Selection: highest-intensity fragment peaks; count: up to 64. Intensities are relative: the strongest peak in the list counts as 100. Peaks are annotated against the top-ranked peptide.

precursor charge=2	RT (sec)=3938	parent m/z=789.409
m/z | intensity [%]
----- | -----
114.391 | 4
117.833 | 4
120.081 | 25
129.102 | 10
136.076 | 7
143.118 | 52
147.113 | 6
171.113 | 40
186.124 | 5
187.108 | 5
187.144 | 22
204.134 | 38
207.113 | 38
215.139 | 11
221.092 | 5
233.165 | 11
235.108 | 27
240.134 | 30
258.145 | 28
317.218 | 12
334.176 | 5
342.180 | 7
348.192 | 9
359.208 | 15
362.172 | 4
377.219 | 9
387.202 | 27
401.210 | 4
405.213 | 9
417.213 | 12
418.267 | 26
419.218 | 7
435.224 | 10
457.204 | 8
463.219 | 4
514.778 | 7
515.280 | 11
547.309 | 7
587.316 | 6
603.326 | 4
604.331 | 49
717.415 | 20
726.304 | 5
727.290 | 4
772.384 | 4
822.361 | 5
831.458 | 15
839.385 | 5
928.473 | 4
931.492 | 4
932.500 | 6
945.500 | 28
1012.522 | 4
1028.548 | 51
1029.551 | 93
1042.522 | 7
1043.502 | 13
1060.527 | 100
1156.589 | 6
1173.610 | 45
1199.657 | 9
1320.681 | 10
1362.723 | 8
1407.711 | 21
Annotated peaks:
120.081: immonium F
129.102: y1-H2O
143.118: a2
147.113: y1
171.113: b2
186.124: y2-H2O
187.108: y2-NH3
204.134: y2
207.113: int(SF-CO)
235.108: int(SF)
240.134: b3-H2O
258.145: b3
317.218: y3
334.176: int(VSF)
342.180: int(NNL)
348.192: int(SFI)
359.208: y7²⁺
377.219: a4
387.202: b4-H2O
405.213: b4
418.267: y4
457.204: int(IDNN)
463.219: int(SFID)
547.309: y5
604.331: y6
717.415: y7
831.458: y8
928.473: y9-NH3
945.500: y9
1042.522: y10-H2O
1043.502: y10-NH3
1060.527: y10
1156.589: y11-NH3
1173.610: y11
1320.681: y12
1407.711: y13
Match: AVSFIDNNLGETIGK
Confidence: very high, 99%
Molecular formula: C69H112N18O24
Monoisotopic mass: 1576.8097 Da
Share of listed intensity explained: 70%
Cleavages seen: 13 of 14
Protein: Endopeptidase PepO (pepO, D8DUH8)
Residues: 342-356
Neutral mass: 1576.803 Da
Another precursor seems to contribute: TIYGLPGSALVNTNR/2 at m/z 788.43, with b2 215.139, b4 435.224, y5 603.326, y9 931.492, y10 1028.548

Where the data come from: Organism of origin: Segatella baroniae B14. The sample: strain: B14; material: cells; medium: M2-B. The digest was prepared with trypsin. MS instrument: Q Exactive HF | fragmentation: HCD.